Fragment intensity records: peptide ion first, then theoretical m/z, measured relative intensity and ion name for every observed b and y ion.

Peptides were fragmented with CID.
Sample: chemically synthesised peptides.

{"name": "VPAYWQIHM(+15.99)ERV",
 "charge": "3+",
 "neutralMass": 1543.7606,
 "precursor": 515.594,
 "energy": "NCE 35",
 "peakList": [[1277.609, 1, "y9"], [1114.546, 2, "y8"], [928.467, 7, "y7"], [858.451, 8, "b7"], [800.408, 20, "y6"], [745.367, 11, "b6"], [723.353, 367, "y11++"], [714.348, 13, "b11++"], [687.324, 41, "y5"], [674.827, 999, "y10++"], [639.308, 203, "y9++"], [636.298, 6, "b10++"], [617.308, 8, "b5"], [571.776, 6, "b9++"], [557.777, 148, "y8++"], [550.265, 34, "y4"], [498.259, 62, "b8++"], [464.737, 19, "y7++"], [431.229, 22, "b4"], [403.230, 33, "y3"], [400.708, 20, "y6++"], [344.166, 28, "y5++"], [274.187, 10, "y2"], [268.166, 20, "b3"], [202.119, 1, "y3++"], [197.128, 47, "b2"]]}

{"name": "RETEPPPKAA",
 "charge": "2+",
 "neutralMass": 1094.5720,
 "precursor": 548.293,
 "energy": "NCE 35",
 "peakList": [[935.495, 35, "b8"], [810.436, 10, "y8"], [807.400, 9, "b7"], [710.347, 126, "b6"], [613.294, 252, "b5"], [580.345, 598, "y6"], [516.241, 999, "b4"], [503.769, 325, "b9++"], [483.293, 42, "y5"], [470.243, 102, "y9++"], [468.251, 167, "b8++"], [405.721, 15, "y8++"], [404.203, 115, "b7++"], [387.199, 29, "b3"], [386.240, 47, "y4"], [355.677, 134, "b6++"], [307.151, 18, "b5++"], [286.151, 18, "b2"], [161.092, 6, "y2"]]}

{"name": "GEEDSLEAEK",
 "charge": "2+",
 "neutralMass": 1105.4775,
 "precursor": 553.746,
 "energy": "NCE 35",
 "peakList": [[1049.463, 1, "y9"], [960.379, 215, "b9"], [920.421, 999, "y8"], [831.337, 100, "b8"], [791.378, 595, "y7"], [760.300, 167, "b7"], [676.351, 287, "y6"], [631.257, 190, "b6"], [589.319, 205, "y5"], [525.235, 81, "y9++"], [518.173, 146, "b5"], [476.235, 381, "y4"], [460.714, 238, "y8++"], [431.141, 146, "b4"], [396.193, 2, "y7++"], [347.193, 330, "y3"], [338.679, 5, "y6++"], [316.114, 105, "b3"], [276.155, 81, "y2"], [187.071, 323, "b2"]]}

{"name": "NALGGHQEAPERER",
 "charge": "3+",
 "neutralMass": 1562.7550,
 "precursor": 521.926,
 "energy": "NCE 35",
 "peakList": [[1104.507, 2, "b11"], [1014.496, 1, "y8"], [886.438, 1, "y7"], [878.411, 1, "b9"], [807.374, 35, "b8"], [757.395, 5, "y6"], [695.329, 28, "b13++"], [689.845, 699, "y12++"], [686.358, 3, "y5"], [678.332, 2, "b7"], [633.303, 999, "y11++"], [630.808, 1, "b12++"], [604.792, 101, "y10++"], [589.305, 1, "y4"], [576.281, 21, "y9++"], [550.273, 3, "b6"], [507.752, 21, "y8++"], [460.263, 354, "y3"], [443.723, 4, "y7++"], [413.214, 2, "b5"], [379.201, 140, "y6++"], [356.193, 6, "b4"], [343.683, 6, "y5++"], [304.162, 1, "y2"], [299.171, 82, "b3"], [295.156, 1, "y4++"], [230.635, 4, "y3++"], [186.087, 34, "b2"], [175.119, 8, "y1"], [152.584, 1, "y2++"]]}

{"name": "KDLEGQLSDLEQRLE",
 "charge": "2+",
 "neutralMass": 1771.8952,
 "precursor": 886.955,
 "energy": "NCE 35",
 "peakList": [[1644.807, 195, "y14"], [1529.781, 209, "y13"], [1512.765, 18, "b13"], [1416.697, 162, "y12"], [1356.664, 76, "b12"], [1287.654, 720, "y11"], [1230.632, 117, "y10"], [1228.606, 332, "b11"], [1102.574, 605, "y9"], [1099.563, 132, "b10"], [989.490, 877, "y8"], [986.479, 606, "b9"], [902.458, 254, "y7"], [871.452, 106, "b8"], [822.907, 91, "y14++"], [813.428, 592, "b14++"], [787.431, 999, "y6"], [784.420, 256, "b7"], [765.394, 23, "y13++"], [756.886, 356, "b13++"], [678.836, 7, "b12++"], [674.347, 258, "y5"], [671.336, 112, "b6"], [644.331, 12, "y11++"], [615.820, 3, "y10++"], [614.806, 9, "b11++"], [551.791, 6, "y9++"], [550.285, 5, "b10++"], [545.304, 525, "y4"], [543.277, 32, "b5"], [495.249, 2, "y8++"], [486.256, 101, "b4"], [436.230, 3, "b8++"], [417.246, 87, "y3"], [357.213, 62, "b3"], [261.145, 5, "y2"]]}

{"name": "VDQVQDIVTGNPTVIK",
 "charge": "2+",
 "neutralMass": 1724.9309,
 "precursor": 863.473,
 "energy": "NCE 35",
 "peakList": [[1579.833, 124, "b15"], [1466.749, 260, "b14"], [1383.784, 66, "y13"], [1367.680, 74, "b13"], [1284.716, 256, "y12"], [1266.632, 26, "b12"], [1169.580, 301, "b11"], [1156.657, 339, "y11"], [1055.537, 118, "b10"], [1041.630, 230, "y10"], [998.515, 203, "b9"], [928.546, 999, "y9"], [897.468, 411, "b8"], [829.478, 923, "y8"], [798.399, 566, "b7"], [756.425, 119, "y14++"], [728.430, 716, "y7"], [692.396, 13, "y13++"], [685.315, 147, "b6"], [671.409, 243, "y6"], [578.832, 20, "y11++"], [570.288, 109, "b5"], [557.366, 513, "y5"], [521.319, 5, "y10++"], [464.777, 4, "y9++"], [460.313, 29, "y4"], [442.230, 72, "b4"], [415.243, 8, "y8++"], [359.265, 42, "y3"], [343.161, 97, "b3"], [260.197, 55, "y2"]]}

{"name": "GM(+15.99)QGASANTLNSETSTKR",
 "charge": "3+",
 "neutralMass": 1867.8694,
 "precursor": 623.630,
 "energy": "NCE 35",
 "peakList": [[1277.543, 1, "b13"], [1250.634, 1, "y11"], [1061.468, 1, "b11"], [1035.543, 1, "y9"], [947.425, 1, "b10"], [922.459, 8, "y8"], [906.431, 1, "y17++"], [847.886, 1, "b17++"], [834.341, 167, "b9"], [832.914, 999, "y16++"], [808.416, 5, "y7"], [768.884, 541, "y15++"], [740.374, 151, "y14++"], [733.293, 3, "b8"], [721.384, 2, "y6"], [704.855, 281, "y13++"], [661.339, 108, "y12++"], [625.820, 1, "y11++"], [592.341, 13, "y5"], [568.799, 5, "y10++"], [548.213, 11, "b6"], [518.275, 8, "y9++"], [491.294, 2, "y4"], [461.181, 29, "b5"], [404.712, 5, "y7++"], [404.262, 3, "y3"], [390.144, 18, "b4"], [361.196, 1, "y6++"], [333.123, 39, "b3"], [303.214, 1, "y2"], [296.674, 2, "y5++"], [246.150, 2, "y4++"], [205.064, 54, "b2"], [175.119, 1, "y1"]]}

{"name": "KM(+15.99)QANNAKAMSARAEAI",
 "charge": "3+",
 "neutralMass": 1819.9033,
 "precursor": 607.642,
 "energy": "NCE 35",
 "peakList": [[1418.699, 2, "b13"], [1417.722, 1, "y14"], [1346.685, 3, "y13"], [1232.642, 4, "y12"], [1191.561, 1, "b11"], [1118.599, 6, "y11"], [1047.562, 73, "y10"], [973.488, 2, "b9"], [919.467, 660, "y9"], [902.451, 53, "b8"], [848.429, 675, "y8"], [846.911, 999, "y16++"], [845.412, 248, "b16++"], [809.893, 144, "b15++"], [774.356, 238, "b7"], [773.394, 247, "y15++"], [745.372, 31, "b14++"], [717.389, 421, "y7"], [709.853, 119, "b13++"], [709.364, 119, "y14++"], [703.319, 76, "b6"], [673.846, 66, "y13++"], [630.357, 96, "y6"], [616.824, 8, "y12++"], [596.284, 73, "b11++"], [589.276, 161, "b5"], [559.803, 122, "y11++"], [559.320, 122, "y5"], [552.768, 76, "b10++"], [524.284, 136, "y10++"], [487.248, 192, "b9++"], [475.233, 21, "b4"], [460.237, 27, "y9++"], [451.729, 19, "b8++"], [404.196, 11, "b3"], [403.219, 6, "y4"], [387.682, 50, "b7++"], [359.198, 5, "y7++"], [352.163, 38, "b6++"], [332.182, 3, "y3"], [295.142, 6, "b5++"], [280.164, 2, "y5++"], [276.138, 31, "b2"], [238.120, 2, "b4++"], [203.139, 19, "y2"]]}